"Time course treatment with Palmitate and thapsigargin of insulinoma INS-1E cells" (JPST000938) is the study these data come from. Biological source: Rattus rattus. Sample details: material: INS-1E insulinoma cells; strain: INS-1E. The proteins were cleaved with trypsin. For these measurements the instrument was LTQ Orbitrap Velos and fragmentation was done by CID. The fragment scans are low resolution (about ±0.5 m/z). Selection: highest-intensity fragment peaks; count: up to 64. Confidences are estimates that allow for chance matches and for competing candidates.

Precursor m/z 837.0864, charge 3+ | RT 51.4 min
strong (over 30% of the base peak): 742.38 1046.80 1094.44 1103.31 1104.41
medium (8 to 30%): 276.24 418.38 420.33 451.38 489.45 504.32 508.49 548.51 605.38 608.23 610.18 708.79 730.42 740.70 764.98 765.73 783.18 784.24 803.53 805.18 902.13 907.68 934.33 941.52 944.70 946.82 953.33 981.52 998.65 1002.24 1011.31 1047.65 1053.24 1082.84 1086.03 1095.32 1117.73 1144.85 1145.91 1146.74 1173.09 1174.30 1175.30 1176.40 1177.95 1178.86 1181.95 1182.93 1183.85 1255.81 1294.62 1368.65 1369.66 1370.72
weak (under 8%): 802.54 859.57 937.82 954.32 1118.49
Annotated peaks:
y2 +TR 276.24
y5 +AEE 605.38
y8 +C(cam)SE 981.52
y9 +L 1094.44
y11 +AE 1294.62
y16^2+ 946.82
y17^2+ +E 1011.31
y18^2+ +A 1046.80
b1 +(itraq8)-L 418.38
b2 +A 489.45
b5 +EQL 859.57
b6^2+ +R 508.49
b10^2+ 708.79
b11^2+ +L 764.98
b14^2+ +C(cam)SE 953.33
b16^2+ +AE 1053.24
b17^2+ +E 1117.73
b6-NH3 998.65
y9 M+1 1095.32
Suggested sequence: (itraq8)-LAEQLRAEAELC(cam)SEAEETR, confident, 99%
Mods: an iTRAQ 8-plex tag on the N-terminus and carbamidomethylation on C12; Chemical formula: C96[13C]7H173N30[15N]O39S; Calculated mass: 2508.2433 Da; Cleavages seen: 11 of 18; Source protein: Myosin heavy chain 14 (Myh14, A0A8I6A9A3); Residues: 954-972; Precursor neutral mass: 2508.237 Da